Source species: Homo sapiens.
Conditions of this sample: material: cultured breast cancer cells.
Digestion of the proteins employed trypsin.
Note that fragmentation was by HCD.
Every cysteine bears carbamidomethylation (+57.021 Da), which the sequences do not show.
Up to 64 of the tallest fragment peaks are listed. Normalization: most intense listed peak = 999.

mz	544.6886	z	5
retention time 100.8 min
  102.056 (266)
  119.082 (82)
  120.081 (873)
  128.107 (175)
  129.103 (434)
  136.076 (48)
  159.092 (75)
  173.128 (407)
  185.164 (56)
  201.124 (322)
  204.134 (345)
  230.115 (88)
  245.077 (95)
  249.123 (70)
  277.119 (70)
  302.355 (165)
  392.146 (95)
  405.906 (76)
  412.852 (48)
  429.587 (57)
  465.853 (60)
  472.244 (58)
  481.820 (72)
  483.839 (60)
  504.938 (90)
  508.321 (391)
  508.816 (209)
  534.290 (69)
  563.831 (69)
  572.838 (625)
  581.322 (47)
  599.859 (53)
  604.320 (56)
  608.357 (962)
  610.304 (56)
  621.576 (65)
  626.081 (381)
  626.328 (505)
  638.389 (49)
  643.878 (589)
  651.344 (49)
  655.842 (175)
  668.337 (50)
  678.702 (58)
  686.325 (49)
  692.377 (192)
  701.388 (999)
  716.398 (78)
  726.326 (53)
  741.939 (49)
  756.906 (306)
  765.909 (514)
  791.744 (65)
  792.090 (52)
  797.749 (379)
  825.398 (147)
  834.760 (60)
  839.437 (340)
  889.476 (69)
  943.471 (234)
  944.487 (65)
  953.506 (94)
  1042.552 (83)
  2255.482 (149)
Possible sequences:
* VTQDELKEVFEDAAEIRLVSKDGK (confidence 0.99)
Formula: C118H195N31O42
Theoretical neutral mass: 2718.4076 Da
Mass error: -0.4 ppm
Bonds covered: 15 of 23
Protein: Nucleolin (NCL, P19338)
Measured neutral mass: 2718.407 Da
Marked peaks: 204.134 is y2 +GK; 534.290 is y5 +SKD; 508.321 is y9(2+); 572.838 is y10(2+) +E; 608.357 is y11(2+) +A; 405.906 is y11(3+); 643.878 is y12(2+) +A; 429.587 is y12(3+); 701.388 is y13(2+) +D; 765.909 is y14(2+) +E; 839.437 is y15(2+) +F; 953.506 is y17(2+) +EV; 678.702 is y18(3+) +K; 716.398 is y19(3+) +L; 797.749 is y21(3+) +DE; 201.124 is b2 +VT; 686.325 is b6; 943.471 is b8 +KE; 472.244 is b8(2+); 1042.552 is b9 +V; 129.103 is y1-18; 563.831 is y10-18(2+); 692.377 is y13-18(2+); 756.906 is y14-18(2+); 944.487 is y17-18(2+); 668.337 is b6-18; 173.128 is a2; 230.115 is int TQ; 245.077 is int DE; 249.123 is int FE-28; 277.119 is int FE; 392.146 is int FED; 102.056 is E immonium; 120.081 is F immonium